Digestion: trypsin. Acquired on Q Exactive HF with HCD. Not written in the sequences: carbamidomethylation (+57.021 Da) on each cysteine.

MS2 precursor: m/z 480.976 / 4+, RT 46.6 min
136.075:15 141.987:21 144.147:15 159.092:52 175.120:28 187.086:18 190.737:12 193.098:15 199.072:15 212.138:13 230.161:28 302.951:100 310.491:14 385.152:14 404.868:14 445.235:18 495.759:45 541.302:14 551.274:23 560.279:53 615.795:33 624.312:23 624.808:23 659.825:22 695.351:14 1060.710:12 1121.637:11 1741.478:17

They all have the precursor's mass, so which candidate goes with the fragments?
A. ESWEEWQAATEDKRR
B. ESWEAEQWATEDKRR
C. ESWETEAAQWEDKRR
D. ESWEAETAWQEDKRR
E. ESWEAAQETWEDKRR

Selected: E, ESWEAAQETWEDKRR.

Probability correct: 99%
Interpreted peaks:
560.279	y8^2
159.092	imm W
495.759	y7^2
615.795	y9-NH3^2
230.161	y3^2
175.120	y1
624.808	y9^2 isotope
624.312	y9^2
551.274	y8-H2O^2
659.825	y10^2
445.235	y6^2
199.072	b2-H2O
385.152	b3-H2O
695.351	y11^2